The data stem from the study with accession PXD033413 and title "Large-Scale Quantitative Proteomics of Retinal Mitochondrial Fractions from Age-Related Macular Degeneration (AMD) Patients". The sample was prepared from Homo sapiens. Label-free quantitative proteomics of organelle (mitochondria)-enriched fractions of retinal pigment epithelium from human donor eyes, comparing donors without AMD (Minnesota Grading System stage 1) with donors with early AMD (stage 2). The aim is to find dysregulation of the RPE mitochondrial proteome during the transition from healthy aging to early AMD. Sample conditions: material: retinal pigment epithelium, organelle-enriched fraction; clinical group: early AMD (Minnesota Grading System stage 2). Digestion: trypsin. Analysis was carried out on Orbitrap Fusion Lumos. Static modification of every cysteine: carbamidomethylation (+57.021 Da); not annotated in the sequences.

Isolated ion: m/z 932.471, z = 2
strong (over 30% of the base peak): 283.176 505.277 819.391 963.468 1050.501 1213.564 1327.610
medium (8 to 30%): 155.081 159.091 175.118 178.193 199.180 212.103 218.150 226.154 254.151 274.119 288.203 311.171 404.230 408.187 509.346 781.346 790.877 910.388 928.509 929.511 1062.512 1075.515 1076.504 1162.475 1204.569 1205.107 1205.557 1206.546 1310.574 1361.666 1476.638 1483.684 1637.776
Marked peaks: 218.150 (y2 +AK); 404.230 (y3 +W); 505.277 (y4 +T); 963.468 (y8); 1050.501 (y9 +S); 1213.564 (y10 +Y); 1327.610 (y11 +N); 790.877 (y14^2+ +PGV); 1637.776 (y15 +G); 819.391 (y15^2+); 1310.574 (y11-17); 199.180 (a2); 155.081 (int(GP)); 212.103 (int(GPG)); 254.151 (int(PGV)); 311.171 (int(GPGV)); 159.091 (imm(W))
First choice: LLGPGVNYSGCQITWAK
How sure: firm
Monoisotopic mass: 1862.9349 Da
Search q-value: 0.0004
From protein: Signal transducer and activator of transcription 3 (STAT3, P40763)
Location: 532-548
Species: Homo sapiens
Measured neutral mass: 1862.927 Da